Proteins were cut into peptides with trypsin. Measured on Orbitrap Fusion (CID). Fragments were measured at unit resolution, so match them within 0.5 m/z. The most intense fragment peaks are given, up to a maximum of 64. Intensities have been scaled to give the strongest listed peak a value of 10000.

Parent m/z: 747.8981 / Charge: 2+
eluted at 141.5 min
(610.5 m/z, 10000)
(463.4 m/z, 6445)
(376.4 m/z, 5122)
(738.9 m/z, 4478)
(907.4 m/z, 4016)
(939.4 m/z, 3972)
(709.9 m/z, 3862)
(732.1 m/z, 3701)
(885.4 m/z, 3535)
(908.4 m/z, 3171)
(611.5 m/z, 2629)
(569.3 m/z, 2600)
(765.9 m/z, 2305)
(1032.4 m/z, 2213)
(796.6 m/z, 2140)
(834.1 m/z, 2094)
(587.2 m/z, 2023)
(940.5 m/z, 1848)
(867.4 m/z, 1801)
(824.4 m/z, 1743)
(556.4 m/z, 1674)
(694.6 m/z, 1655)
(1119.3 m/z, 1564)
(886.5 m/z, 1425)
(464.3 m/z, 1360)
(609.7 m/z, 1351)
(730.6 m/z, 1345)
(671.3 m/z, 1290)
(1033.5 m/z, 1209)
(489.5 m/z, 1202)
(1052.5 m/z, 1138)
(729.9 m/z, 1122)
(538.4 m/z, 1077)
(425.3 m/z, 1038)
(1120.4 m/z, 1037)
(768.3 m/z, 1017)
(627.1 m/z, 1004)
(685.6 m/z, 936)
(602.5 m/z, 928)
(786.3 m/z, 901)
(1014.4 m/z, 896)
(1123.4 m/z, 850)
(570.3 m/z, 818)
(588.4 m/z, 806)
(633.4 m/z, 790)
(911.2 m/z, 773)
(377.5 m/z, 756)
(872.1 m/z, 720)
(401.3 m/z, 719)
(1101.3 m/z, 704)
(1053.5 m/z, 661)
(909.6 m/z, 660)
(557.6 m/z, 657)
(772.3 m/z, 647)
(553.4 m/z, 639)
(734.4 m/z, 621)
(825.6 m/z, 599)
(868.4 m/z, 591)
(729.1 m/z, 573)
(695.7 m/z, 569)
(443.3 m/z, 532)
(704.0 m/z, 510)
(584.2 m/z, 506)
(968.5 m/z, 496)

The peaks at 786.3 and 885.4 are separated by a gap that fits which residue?
Difference 99.1, in line with valine (V) (residue mass 99.1).

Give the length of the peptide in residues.
Residues: 11.

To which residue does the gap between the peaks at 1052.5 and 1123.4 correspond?
Observed 70.9, residue mass 71.0, matched to alanine (A).

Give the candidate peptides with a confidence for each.
ELEALDDVFSK[+229.1629]
Estimated probability: 0.99
Close rivals: none

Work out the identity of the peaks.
{"y3": 610.5, "y2": 463.4, "y1": 376.4, "parent-H2O++": 738.9, "y6": 939.4, "b8": 885.4, "y3 iso1": 611.5, "b9": 1032.4, "y6 iso1": 940.5, "b8-H2O": 867.4, "y5": 824.4, "b5": 556.4, "b8 iso1": 886.5, "y2 iso1": 464.3, "b6": 671.3, "b9 iso1": 1033.5, "y7": 1052.5, "b5-H2O": 538.4, "b4-H2O": 425.3, "b7-H2O": 768.3, "y9++": 627.1, "b7": 786.3, "b9-H2O": 1014.4, "y8": 1123.4, "y1 iso1": 377.5, "y7 iso1": 1053.5, "b5 iso1": 557.6, "y5 iso1": 825.6, "b8-H2O iso1": 868.4, "b4": 443.3}

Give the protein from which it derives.
Neudesin (Nenf, Q9CQ45), residues 120 to 130.

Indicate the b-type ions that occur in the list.
b4, b5, b6, b7, b8 and b9.

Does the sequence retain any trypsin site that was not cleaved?
Zero missed sites.

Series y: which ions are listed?
y1, y2, y3, y5, y6, y7, y8 and y9.